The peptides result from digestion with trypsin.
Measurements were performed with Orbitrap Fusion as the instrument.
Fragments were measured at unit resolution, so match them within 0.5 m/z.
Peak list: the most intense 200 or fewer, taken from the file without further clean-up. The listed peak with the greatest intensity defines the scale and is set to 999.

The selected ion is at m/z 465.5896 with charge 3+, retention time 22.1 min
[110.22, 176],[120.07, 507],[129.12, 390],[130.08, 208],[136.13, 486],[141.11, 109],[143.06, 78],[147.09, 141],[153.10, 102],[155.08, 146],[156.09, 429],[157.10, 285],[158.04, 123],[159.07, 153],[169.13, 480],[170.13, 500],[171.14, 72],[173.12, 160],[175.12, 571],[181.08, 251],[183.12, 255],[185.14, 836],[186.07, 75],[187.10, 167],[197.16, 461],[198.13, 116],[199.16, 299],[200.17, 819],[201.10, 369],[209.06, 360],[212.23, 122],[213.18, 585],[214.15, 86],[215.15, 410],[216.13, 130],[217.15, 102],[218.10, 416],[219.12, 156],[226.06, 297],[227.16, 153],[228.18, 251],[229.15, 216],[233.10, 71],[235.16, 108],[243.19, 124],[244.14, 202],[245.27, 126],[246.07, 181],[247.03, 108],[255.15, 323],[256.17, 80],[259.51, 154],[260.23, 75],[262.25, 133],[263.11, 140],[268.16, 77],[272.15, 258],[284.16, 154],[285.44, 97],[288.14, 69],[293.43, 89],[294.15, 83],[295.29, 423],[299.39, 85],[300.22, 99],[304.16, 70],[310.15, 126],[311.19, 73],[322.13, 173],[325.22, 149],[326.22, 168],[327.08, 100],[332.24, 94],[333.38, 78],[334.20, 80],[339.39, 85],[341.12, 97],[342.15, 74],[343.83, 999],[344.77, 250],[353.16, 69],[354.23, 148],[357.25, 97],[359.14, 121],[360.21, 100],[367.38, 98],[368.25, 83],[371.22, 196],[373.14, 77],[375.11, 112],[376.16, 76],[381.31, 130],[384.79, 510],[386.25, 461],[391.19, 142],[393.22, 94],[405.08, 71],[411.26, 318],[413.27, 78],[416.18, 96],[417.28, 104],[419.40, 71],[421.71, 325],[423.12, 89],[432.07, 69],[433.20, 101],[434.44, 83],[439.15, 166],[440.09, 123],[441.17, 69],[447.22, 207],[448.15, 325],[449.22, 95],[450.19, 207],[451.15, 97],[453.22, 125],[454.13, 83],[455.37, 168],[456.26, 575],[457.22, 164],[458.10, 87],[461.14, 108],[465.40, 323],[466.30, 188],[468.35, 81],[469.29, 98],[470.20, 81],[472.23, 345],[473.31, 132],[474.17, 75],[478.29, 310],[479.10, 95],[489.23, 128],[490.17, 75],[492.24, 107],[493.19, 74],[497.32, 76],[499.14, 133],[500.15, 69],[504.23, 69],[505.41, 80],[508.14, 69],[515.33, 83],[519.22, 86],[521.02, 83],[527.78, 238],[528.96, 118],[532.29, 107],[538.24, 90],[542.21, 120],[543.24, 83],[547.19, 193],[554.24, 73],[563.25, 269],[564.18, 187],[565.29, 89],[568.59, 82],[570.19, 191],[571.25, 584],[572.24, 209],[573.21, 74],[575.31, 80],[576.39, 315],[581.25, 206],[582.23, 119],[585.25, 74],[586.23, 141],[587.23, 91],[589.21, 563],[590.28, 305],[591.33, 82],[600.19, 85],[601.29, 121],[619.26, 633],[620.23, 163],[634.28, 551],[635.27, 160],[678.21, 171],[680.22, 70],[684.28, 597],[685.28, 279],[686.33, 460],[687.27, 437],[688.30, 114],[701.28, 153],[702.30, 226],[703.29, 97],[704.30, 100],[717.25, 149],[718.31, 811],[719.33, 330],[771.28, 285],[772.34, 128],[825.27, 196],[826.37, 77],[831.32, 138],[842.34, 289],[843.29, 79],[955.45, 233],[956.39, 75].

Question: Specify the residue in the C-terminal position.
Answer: It is arginine (R).

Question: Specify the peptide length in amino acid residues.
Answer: Its length is 12 residues.

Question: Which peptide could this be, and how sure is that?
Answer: ENPVIAHALQFR
Est. probability: 99%

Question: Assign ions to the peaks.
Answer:
* 175.12 = y1
* 322.13 = y2
* 450.19 = y3
* 563.25 = y4
* 634.28 = y5
* 771.28 = y6
* 386.25 = y6²⁺
* 842.34 = y7
* 421.71 = y7²⁺
* 955.45 = y8
* 478.29 = y8²⁺
* 576.39 = y10²⁺
* 384.79 = y10³⁺
* 244.14 = b2
* 341.12 = b3
* 381.31 = b7²⁺
* 110.22 = immonium H
* 120.07 = immonium F
* 635.27 = y5+i
* 772.34 = y6+i
* 843.29 = y7+i
* 956.39 = y8+i

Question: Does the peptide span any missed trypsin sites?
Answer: Count: 0.

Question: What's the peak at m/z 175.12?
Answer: m/z 175.12 represents y1, namely the last residue (R), charge 1+.